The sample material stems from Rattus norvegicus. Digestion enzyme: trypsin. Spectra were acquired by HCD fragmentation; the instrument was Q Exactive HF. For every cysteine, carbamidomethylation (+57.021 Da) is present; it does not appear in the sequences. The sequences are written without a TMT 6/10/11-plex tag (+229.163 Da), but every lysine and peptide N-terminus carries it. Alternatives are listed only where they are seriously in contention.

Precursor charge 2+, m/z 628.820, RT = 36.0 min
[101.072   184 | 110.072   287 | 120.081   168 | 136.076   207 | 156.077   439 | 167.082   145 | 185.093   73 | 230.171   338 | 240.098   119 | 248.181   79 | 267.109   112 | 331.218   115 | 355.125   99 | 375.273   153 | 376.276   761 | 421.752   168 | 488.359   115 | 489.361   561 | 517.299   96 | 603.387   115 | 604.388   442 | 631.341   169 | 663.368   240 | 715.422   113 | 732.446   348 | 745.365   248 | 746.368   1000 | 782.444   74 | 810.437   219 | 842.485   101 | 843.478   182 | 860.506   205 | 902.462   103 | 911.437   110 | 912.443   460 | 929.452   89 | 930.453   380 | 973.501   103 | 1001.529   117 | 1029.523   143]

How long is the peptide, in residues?
Number of residues: 8.

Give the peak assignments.
- y1 +H, 156.077
- b4, 663.368
- b5 +F, 810.437
- b6 +Y, 973.501
- y2-NH3, 267.109
- a5, 782.444
- imm. Q, 101.072
- imm. H, 110.072
- imm. F, 120.081
- imm. Y, 136.076
- whole tag, 230.171

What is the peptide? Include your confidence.
1. FATNFYQH - confident

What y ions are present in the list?
y1.

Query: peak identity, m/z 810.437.
That's b5 at m/z 810.437, in other words the first 5 residues (FATNF), charge 1+.

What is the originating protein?
Antithrombin-III (rCG_45963, A6ID68), residues 59 to 66; the same sequence is also encoded elsewhere (other genes: 1).

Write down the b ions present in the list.
b4, b5 and b6.